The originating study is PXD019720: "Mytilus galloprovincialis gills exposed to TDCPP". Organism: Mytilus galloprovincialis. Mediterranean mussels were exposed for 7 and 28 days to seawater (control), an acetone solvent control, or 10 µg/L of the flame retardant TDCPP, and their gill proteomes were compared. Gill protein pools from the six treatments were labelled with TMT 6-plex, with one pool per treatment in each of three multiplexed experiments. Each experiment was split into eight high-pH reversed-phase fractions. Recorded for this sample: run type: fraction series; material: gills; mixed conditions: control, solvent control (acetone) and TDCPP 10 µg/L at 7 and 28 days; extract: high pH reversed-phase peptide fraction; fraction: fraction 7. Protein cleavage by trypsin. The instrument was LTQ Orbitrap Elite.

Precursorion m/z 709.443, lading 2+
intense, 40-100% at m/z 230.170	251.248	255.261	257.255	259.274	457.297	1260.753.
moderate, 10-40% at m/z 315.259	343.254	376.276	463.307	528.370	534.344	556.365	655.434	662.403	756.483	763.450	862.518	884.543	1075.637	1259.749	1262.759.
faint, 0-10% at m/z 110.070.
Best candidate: [TMT6plex]-LNVVTQASK[TMT6plex]
Estimated probability: 99%
Bond coverage: 8 of 8 | Taxon: Mytilus galloprovincialis | Precursor neutral mass: 1416.871 Da | Stretches of unproven order: none
Ion assignments:
| m/z | ion |
|---|---|
| 230.170 | cleaved tag |
| 315.259 | a1 |
| 343.254 | b1 |
| 376.276 | y1 |
| 457.297 | b2 |
| 463.307 | y2 |
| 528.370 | a3 |
| 534.344 | y3 |
| 556.365 | b3 |
| 655.434 | b4 |
| 662.403 | y4 |
| 756.483 | b5 |
| 763.450 | y5 |
| 862.518 | y6 |
| 884.543 | b6 |
| 1075.637 | y8 |